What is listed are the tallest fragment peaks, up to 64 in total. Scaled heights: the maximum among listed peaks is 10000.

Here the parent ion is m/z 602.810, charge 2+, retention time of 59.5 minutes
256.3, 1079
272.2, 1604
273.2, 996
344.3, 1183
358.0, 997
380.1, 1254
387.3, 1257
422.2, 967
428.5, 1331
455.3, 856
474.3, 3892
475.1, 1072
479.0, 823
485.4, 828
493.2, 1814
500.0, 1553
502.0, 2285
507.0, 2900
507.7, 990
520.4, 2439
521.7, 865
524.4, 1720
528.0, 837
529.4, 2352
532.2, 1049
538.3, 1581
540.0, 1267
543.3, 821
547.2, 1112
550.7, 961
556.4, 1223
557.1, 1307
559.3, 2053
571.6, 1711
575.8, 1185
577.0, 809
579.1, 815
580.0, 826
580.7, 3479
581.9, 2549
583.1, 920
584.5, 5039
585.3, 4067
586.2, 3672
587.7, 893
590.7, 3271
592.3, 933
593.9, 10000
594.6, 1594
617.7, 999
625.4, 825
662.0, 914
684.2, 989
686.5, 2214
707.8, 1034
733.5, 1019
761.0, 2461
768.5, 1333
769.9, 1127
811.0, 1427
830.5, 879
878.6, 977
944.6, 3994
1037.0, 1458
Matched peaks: none made
Best hit: not identified
Neutral mass: 1203.605 Da

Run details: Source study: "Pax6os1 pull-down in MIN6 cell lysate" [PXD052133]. Sample: Mus musculus. RNA pull-down to identify proteins binding the lncRNA Pax6os1 in the mouse insulinoma beta cell line MIN6. In vitro transcribed aptamer-tagged Pax6os1 or a control Slc16a1 3' UTR RNA was incubated with heavy or light SILAC-labelled MIN6 lysates respectively, and the eluates were mixed and analysed in two replicate sets. Protease for the digest: trypsin. These are CID spectra acquired on Orbitrap Fusion. Fragment masses are of low resolution, good to about 0.5 m/z.